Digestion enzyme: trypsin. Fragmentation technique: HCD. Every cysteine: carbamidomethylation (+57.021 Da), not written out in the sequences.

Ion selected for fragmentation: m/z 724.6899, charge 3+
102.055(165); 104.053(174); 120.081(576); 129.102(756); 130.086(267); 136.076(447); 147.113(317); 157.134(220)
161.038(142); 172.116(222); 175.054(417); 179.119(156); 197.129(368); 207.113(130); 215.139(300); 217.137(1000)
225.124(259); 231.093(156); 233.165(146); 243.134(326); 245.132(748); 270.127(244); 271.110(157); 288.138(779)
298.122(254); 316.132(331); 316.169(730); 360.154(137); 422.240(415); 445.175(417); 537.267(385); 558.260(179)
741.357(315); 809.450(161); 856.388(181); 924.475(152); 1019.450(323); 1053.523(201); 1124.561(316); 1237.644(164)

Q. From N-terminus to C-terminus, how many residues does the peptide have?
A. A total of 17 residues.

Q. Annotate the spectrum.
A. a2 (288.138); y1-H2O (129.102); Imm-F (120.081); Imm-Y (136.076); a1 (175.054); b3 (445.175); b2 (316.132); y1 (147.113); y9 (1124.561); y1-NH3 (130.086); b2-H2O (298.122); y8 (1053.523); b4 (558.260); Imm-E (102.055); y10 (1237.644); y6 (809.450); y7 (924.475)

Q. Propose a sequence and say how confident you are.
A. [Acetyl]-CLELFTELAEDKENYKK
Reliability: near certain

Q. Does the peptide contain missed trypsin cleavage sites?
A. 2, C-terminal to K12 and K16.

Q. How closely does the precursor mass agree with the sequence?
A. Theoretical m/z 724.6892; mass error +1.0 ppm.

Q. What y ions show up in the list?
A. y1, y6, y7, y8, y9 and y10.